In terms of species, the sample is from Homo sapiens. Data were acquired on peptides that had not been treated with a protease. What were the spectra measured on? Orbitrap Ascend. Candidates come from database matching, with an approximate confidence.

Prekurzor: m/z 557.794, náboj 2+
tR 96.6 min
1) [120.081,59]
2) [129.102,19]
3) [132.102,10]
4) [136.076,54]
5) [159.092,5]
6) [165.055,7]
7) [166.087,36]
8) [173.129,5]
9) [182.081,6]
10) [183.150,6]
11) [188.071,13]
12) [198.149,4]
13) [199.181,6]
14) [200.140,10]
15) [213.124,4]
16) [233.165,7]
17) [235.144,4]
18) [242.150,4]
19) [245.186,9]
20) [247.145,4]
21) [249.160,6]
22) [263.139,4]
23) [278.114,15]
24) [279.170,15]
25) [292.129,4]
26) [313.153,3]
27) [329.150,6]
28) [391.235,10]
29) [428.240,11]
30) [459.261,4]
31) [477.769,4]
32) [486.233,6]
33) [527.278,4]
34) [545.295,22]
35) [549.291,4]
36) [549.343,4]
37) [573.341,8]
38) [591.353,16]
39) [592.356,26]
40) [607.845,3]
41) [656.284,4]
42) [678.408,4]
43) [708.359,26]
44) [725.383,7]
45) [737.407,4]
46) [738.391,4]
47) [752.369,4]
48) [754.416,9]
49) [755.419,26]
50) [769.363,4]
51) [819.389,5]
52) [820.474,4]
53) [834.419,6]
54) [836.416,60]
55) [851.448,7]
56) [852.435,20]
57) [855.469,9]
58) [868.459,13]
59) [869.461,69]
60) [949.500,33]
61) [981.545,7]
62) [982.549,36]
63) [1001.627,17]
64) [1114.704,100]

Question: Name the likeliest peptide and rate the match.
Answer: KTSDLYQLF, 98%

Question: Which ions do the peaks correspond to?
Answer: 836.416 -> b7+; 120.081 -> imm(F); 136.076 -> imm(Y); 166.087 -> y1+; 949.500 -> b8+; 708.359 -> b6+; 545.295 -> b5+; 279.170 -> y2+; 819.389 -> b7-NH3+; 213.124 -> b2-NH3+; 527.278 -> b5-H2O+
Probable co-eluting peptide: KYVTVYNLI (2+), giving 132.102 -> y1+; 245.186 -> y2+; 391.235 -> b3+; 591.353 -> b5+; 754.416 -> b6+; 868.459 -> b7+; 981.545 -> b8+